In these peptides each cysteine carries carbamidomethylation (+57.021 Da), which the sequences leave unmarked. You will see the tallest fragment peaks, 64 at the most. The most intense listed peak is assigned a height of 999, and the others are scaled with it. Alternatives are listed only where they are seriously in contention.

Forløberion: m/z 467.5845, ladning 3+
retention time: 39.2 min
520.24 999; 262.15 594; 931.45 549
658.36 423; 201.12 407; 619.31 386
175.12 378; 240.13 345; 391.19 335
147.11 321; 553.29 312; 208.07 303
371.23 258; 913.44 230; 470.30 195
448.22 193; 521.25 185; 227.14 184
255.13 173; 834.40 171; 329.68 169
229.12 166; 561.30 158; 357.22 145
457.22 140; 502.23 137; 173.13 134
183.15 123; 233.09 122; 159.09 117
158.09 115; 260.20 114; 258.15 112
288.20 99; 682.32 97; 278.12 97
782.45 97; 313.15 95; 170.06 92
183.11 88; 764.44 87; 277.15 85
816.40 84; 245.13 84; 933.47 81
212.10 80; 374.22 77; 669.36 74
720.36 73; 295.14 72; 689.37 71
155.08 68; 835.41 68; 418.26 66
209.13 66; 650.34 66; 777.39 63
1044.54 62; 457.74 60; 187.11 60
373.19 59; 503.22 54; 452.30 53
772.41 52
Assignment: VEKIPGGTVEESR
Est. probability: 99%
Next best: n/a
Precursor mass error: +0.7 ppm | Share of listed intensity explained: 62% | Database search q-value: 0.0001 | Protein: T-complex protein 1 subunit gamma (101744569, A0A8R1WM51) | Organism: Bombyx mori | Measured neutral mass: 1399.732 Da
Marked peaks: 155.08 -> int(PG), 158.09 -> y1-NH3, 175.12 -> y1, 201.12 -> a2, 212.10 -> int(PGG), 227.14 -> b4-NH3^2+, 229.12 -> b2, 240.13 -> int(EK-H2O), 245.13 -> y2-NH3, 258.15 -> int(EK), 262.15 -> y2, 313.15 -> int(PGGT), 357.22 -> b3, 371.23 -> int(EKI), 373.19 -> y3-H2O, 391.19 -> y3, 452.30 -> b4-H2O, 457.22 -> y9-H2O^2+, 470.30 -> b4, 502.23 -> y4-H2O, 520.24 -> y4, 561.30 -> b11-H2O^2+, 619.31 -> y5, 720.36 -> y6, 764.44 -> b8-H2O, 777.39 -> y7, 782.45 -> b8, 834.40 -> y8, 913.44 -> y9-H2O, 931.45 -> y9, 1044.54 -> y10

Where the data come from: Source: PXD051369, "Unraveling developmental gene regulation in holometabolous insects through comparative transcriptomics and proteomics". The analysed material came from Bombyx mori. Developmental time course of the silkworm Bombyx mori covering egg, larval, pupal and adult stages, profiled by paired proteomics and 3' RNA-seq from the same whole-animal samples. Five pooled replicates per timepoint were measured by label-free single-shot proteomics to characterise stage-specific protein dynamics and compare them with transcripts and with Drosophila melanogaster. Sample details: material: whole animal; time: egg, freshly laid (white); stage: egg. The peptides result from digestion with trypsin. Tandem mass spectra were obtained on Orbitrap Exploris 480 by means of HCD fragmentation.